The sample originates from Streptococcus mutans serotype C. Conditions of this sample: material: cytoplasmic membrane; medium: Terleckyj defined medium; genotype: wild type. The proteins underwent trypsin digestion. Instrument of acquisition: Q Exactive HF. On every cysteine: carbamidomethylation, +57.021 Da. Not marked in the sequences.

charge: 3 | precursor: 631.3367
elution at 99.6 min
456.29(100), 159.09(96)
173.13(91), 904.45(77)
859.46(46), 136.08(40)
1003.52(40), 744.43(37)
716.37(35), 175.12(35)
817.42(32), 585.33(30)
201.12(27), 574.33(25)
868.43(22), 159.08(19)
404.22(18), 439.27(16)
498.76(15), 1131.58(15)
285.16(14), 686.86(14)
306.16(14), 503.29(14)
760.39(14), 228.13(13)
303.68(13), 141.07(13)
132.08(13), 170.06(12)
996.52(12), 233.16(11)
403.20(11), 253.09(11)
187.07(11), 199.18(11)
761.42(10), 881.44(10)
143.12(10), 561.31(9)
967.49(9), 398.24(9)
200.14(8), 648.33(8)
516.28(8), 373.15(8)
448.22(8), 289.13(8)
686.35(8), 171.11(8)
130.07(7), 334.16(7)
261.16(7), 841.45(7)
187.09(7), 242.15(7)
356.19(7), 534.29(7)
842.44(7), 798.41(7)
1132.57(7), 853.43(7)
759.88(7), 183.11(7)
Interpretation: SLYGLNLQVSTMEPALR
Chance of being right: 0.99
PTMs: none | Calculated monoisotopic mass: 1890.9873 Da | Error: +0.5 ppm | Intensity explained: 55% | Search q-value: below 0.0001 | Species: Streptococcus mutans | Neutral mass: 1890.988 Da
Fragment ions:
* 136.08 = imm Y
* 143.12 = internal-GL-CO
* 171.11 = internal-GL
* 173.13 = a2
* 175.12 = y1
* 183.11 = b2-H2O
* 200.14 = internal-LN-CO
* 201.12 = b2
* 228.13 = internal-LN
* 242.15 = internal-LQ
* 285.16 = internal-GLN
* 356.19 = internal-NLQ
* 398.24 = internal-GLNL
* 403.20 = b4-H2O
* 439.27 = y4-NH3
* 448.22 = internal-YGLN
* 456.29 = y4
* 516.28 = b5-H2O
* 534.29 = b5
* 585.33 = y5
* 648.33 = b6
* 716.37 = y6
* 761.42 = b7
* 817.42 = y7
* 904.45 = y8
* 1003.52 = y9
* 1131.58 = y10